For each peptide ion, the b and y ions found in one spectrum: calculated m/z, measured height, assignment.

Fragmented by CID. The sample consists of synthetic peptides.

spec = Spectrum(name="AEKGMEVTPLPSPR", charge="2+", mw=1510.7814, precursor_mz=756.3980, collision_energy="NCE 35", MZ=[272.172,329.182,359.204,373.181,384.224,386.203,423.705,456.257,472.231,498.280,517.244,563.800,569.341,592.311,646.286,656.358,666.393,669.342,720.879,745.355,767.441,846.403,866.509,943.455,995.552,1056.539,1126.593,1153.592,1183.614,1240.624,1311.709,1337.677], y=[4,4,4,1,1,6,1,43,1,1,16,1,4,2,33,94,100,2,8,33,80,33,50,3,41,27,17,2,58,4,4,1], ann=["y2","b3","y3","b7^2+","y7^2+","b4","b8^2+","y4","b9^2+","y9^2+","b5","y10^2+","y5","y11^2+","b6","y12^2+","y6","b13^2+","y13^2+","b7","y7","b8","y8","b9","y9","b10","y10","b11","y11","b12","y12","b13"])

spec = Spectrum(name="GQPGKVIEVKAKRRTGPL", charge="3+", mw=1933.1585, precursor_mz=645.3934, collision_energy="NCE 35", MZ=[186.087,229.155,272.166,283.140,284.166,286.176,340.162,350.217,387.224,405.229,414.264,449.783,454.764,468.257,518.811,543.325,563.364,567.325,618.377,627.886,680.409,684.428,696.428,699.426,733.962,774.478,798.009,809.452,826.520,827.521,875.047,898.558,908.520,939.076,1026.653,1036.615,1107.652,1125.721,1235.747,1254.764], y=[1,1,1,2,1,1,1,1,1,1,1,1,1,1,1,1,5,1,1,6,1,4,1,1,10,1,3,1,7,1,100,1,1,1,1,1,1,1,1,1], ann=["b2","y2","y5^2+","b3","b6^2+","y3","b4","y6^2+","y4","b8^2+","y7^2+","y8^2+","b9^2+","b5","b10^2+","y5","y10^2+","b6","b12^2+","y11^2+","b7","y12^2+","b13^2+","y6","y13^2+","b14^2+","y14^2+","b8","y15^2+","y7","y16^2+","y8","b9","y17^2+","y9","b10","b11","y10","b12","y11"])

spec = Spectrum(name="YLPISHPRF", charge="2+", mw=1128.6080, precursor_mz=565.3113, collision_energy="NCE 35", MZ=[166.086,277.155,322.169,322.187,356.195,374.207,378.711,419.240,427.238,482.772,483.780,487.292,556.299,574.324,643.331,711.382,756.415,808.435,853.468,964.536,966.552], y=[4,9,2,2,2,1,1,6,97,23,4,3,100,1,8,3,3,1,15,5,1], ann=["y1","b2","y5^2+","y2","b6^2+","b3","y6^2+","y3","y7^2+","b8^2+","y8^2+","b4","y4","b5","y5","b6","y6","b7","y7","b8","y8"])

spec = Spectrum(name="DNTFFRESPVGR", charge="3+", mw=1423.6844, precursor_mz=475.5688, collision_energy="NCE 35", MZ=[166.108,175.119,214.634,230.077,232.140,258.150,322.672,331.125,331.209,391.185,400.722,428.262,455.706,474.257,478.193,499.222,515.294,547.749,547.791,597.283,598.315,625.262,644.336,655.336,781.363,800.437,910.405,947.506,997.437], y=[1,3,18,32,5,5,1,15,15,6,22,67,5,8,1,29,8,51,51,2,100,3,8,4,1,1,1,1,3], ann=["y3^2+","y1","y4^2+","b2","y2","y5^2+","y6^2+","b3","y3","b6^2+","y7^2+","y4","b7^2+","y8^2+","b4","b8^2+","y5","b9^2+","y9^2+","b10^2+","y10^2+","b5","y6","y11^2+","b6","y7","b7","y8","b8"])